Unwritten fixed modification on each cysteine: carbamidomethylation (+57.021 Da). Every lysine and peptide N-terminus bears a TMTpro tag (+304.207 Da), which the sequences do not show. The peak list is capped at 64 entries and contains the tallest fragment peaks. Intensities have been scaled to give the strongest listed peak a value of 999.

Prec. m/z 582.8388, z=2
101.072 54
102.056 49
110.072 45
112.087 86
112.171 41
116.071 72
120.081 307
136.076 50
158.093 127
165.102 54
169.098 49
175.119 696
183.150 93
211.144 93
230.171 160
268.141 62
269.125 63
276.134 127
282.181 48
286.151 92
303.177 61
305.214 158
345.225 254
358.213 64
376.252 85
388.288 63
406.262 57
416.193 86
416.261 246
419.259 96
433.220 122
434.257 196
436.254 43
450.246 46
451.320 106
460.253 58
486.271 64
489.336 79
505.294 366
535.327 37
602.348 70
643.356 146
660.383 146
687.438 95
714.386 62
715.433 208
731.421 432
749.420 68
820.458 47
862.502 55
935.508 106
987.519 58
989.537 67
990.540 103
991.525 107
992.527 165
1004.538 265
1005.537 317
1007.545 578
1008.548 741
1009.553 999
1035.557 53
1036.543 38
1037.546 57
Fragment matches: 175.119 [y1 +R] | 303.177 [y2 +Q] | 450.246 [y3 +F] | 660.383 [y5 +PI] | 731.421 [y6 +A] | 434.257 [b1 +E] | 505.294 [b2 +A] | 602.348 [b3 +P] | 715.433 [b4 +I] | 862.502 [b5 +F] | 158.093 [y1-NH3] | 286.151 [y2-NH3] | 433.220 [y3-NH3] | 643.356 [y5-NH3] | 406.262 [a1] | 687.438 [a4] | 282.181 [internal API] | 358.213 [internal PIF] | 486.271 [internal PIFQ] | 101.072 [immonium Q] | 102.056 [immonium E] | 112.087 [immonium R-NH3] | 120.081 [immonium F] | 305.214 [tag ion]
What it could be:
1. EAPIFQR - confident
Mods: only the fixed ones
Error: +0.6 ppm
Share of listed intensity explained: 39%
Bond coverage: 6 of 6
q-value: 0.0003

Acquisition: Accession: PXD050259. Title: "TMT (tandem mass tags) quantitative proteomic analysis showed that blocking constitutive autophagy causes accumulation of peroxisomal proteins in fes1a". The biological source of the sample is Arabidopsis thaliana. Protease for the digest: trypsin. Acquired on Q Exactive HF with HCD.